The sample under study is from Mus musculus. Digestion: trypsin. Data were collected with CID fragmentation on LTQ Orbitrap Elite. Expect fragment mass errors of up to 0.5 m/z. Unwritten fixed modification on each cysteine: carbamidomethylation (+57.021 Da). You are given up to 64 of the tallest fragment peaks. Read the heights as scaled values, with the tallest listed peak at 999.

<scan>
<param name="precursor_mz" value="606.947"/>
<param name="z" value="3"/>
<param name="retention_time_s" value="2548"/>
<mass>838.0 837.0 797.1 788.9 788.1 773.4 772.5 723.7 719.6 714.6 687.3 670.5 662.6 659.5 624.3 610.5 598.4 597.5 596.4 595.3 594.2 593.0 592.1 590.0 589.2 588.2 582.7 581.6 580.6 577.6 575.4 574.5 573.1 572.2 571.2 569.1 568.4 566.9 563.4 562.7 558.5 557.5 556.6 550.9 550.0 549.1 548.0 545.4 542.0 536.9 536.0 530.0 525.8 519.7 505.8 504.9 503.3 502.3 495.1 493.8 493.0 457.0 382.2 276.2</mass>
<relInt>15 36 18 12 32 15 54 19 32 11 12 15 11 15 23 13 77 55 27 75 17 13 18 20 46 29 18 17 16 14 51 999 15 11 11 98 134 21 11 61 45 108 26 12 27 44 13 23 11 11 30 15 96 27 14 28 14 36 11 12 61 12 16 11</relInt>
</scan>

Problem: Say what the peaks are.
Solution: 574.5 (precursor-H3PO4^3), 569.1 (b9^2), 525.8 (y12^3 or b13-H3PO4^3), 598.4 (y9^2), 772.5 (b12^2), 837.0 (b13^2), 502.3 (y4), 504.9 (b8^2), 624.3 (b5), 503.3 (y4+i)

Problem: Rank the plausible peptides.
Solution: DEHLELRDKT(ph)PEEK 99%

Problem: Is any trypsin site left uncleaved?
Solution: Cleavage did not occur after R7 and K9; the total is 2.

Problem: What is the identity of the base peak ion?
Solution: The peak at m/z 574.5 belongs to precursor-H3PO4^3, i.e. the whole peptide after loss of phosphoric acid.